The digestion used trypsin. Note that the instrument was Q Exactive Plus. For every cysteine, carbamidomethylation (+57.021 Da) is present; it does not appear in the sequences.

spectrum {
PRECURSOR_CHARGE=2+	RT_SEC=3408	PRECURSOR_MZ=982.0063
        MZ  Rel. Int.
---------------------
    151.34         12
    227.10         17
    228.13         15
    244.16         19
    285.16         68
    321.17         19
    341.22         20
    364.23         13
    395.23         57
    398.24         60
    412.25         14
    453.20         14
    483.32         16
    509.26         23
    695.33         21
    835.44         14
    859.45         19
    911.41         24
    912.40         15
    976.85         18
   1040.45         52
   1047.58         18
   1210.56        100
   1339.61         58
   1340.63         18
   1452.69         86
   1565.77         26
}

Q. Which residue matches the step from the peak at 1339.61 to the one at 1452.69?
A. The spacing of 113.08 matches leucine or isoleucine (L/I), whose residue mass is 113.08.

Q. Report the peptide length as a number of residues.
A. Its length is 18 residues.

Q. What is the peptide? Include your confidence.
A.
1. AVNLLLEGIESEWSTSSK, probability 99%

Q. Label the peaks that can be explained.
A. y11 at 1210.56 | y13 at 1452.69 | b3 at 285.16 | b4 at 398.24 | y12 at 1339.61 | y9 at 1040.45 | y14 at 1565.77 | y8 at 911.41 | y5 at 509.26 | y6 at 695.33 | internal NLL at 341.22 | y3 at 321.17 | internal NL at 228.13

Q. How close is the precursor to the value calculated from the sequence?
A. The computed m/z is 982.0046; the error is therefore +1.8 ppm.

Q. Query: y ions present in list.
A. y3, y5, y6, y8, y9, y11, y12, y13 and y14.

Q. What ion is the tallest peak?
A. m/z 1210.56, ion y11, the last 11 residues (GIESEWSTSSK), charge 1+.

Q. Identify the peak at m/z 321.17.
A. The identity of the m/z 321.17 peak is y3: the last 3 residues (SSK), charge 1+.